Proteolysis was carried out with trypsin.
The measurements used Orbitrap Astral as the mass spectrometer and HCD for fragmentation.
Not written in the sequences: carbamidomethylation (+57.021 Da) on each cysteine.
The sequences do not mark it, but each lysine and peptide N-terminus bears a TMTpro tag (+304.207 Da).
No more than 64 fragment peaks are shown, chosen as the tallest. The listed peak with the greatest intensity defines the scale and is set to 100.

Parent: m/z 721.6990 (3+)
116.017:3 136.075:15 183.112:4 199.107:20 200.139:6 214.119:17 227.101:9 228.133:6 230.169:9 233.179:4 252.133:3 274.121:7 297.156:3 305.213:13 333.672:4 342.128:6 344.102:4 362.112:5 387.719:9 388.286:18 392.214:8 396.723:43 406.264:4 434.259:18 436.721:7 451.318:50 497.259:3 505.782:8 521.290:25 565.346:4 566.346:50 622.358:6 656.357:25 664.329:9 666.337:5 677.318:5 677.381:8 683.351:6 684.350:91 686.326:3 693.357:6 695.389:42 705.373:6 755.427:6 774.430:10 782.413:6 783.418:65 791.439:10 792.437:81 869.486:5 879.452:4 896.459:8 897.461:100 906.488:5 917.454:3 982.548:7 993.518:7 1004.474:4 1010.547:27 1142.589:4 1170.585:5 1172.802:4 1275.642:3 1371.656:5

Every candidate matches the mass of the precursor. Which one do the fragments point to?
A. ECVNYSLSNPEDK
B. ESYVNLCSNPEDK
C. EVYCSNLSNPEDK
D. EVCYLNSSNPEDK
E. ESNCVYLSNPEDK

Select B (ESYVNLCSNPEDK).

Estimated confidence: firm
Annotated peaks: y1 = 451.318, y2 = 566.346, y3 = 695.389, y4 = 792.437, y4++ = 396.723, y5 = 906.488, y6 = 993.518, y6++ = 497.259, b1 = 434.259, b2 = 521.290, b3 = 684.350, b4 = 783.418, b5 = 897.461, b6 = 1010.547, b7 = 1170.585, b9 = 1371.656, y3-H2O = 677.381, y4-H2O = 774.430, y4-H2O++ = 387.719, b3-H2O = 666.337, b5-H2O = 879.452, a1 = 406.264, a3 = 656.357, a4 = 755.427, a6 = 982.548, a7 = 1142.589, int PE-CO = 199.107, int NL-CO = 200.139, int VN = 214.119, int PE = 227.101, int NL = 228.133, int LC = 274.121, int PED = 342.128, int CSN-H2O = 344.102, int CSN = 362.112, immonium Y = 136.075, intact tag = 305.213